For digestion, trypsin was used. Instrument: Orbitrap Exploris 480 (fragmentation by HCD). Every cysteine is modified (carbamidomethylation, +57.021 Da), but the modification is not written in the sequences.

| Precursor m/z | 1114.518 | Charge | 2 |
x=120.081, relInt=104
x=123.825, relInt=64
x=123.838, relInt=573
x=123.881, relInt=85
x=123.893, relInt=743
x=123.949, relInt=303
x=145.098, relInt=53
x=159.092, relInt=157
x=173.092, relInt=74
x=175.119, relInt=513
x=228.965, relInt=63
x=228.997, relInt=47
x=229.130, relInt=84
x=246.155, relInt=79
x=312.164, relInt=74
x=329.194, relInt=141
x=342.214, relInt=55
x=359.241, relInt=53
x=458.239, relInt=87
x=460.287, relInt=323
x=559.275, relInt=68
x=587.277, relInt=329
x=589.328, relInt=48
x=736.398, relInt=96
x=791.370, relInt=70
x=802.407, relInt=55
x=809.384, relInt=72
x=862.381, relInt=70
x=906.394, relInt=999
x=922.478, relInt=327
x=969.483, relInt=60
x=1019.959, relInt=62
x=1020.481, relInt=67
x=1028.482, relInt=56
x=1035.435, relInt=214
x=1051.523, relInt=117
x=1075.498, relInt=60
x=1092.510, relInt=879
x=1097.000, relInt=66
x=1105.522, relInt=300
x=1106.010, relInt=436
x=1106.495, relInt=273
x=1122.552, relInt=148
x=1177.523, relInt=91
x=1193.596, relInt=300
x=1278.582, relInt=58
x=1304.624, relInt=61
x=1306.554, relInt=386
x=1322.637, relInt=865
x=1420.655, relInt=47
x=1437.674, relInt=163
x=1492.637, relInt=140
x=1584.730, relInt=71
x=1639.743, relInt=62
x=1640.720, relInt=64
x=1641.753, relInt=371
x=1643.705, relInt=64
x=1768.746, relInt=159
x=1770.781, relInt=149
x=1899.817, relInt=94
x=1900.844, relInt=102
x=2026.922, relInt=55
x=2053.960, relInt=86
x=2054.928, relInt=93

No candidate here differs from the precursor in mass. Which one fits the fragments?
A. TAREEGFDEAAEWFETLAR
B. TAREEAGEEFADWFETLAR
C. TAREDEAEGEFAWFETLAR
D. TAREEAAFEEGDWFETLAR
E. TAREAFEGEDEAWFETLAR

A
Matched b and y ions: 27 for A, 18 for B, 16 for C, 18 for D and 18 for E.

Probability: 0.99
Identified fragments: 120.08 imm. F, 145.10 a2, 159.09 imm. W, 173.09 b2, 175.12 y1, 229.13 y2-NH3, 246.16 y2, 312.16 b3-NH3, 329.19 b3, 342.21 y3-NH3, 359.24 y3, 458.24 b4, 460.29 y4, 587.28 b5, 589.33 y5, 736.40 y6, 791.37 b7, 906.39 b8, 922.48 y7, 1019.96 y17-NH3^2, 1028.48 y17^2, 1035.44 b9, 1051.52 y8, 1105.52 precursor-H2O^2, 1106.01 precursor-NH3^2, 1122.55 y9, 1177.52 b11, 1193.60 y10, 1304.62 y11-H2O, 1306.55 b12, 1322.64 y11, 1420.66 y12-NH3, 1437.67 y12, 1492.64 b13, 1584.73 y13, 1641.75 y14, 1768.75 b15, 1770.78 y15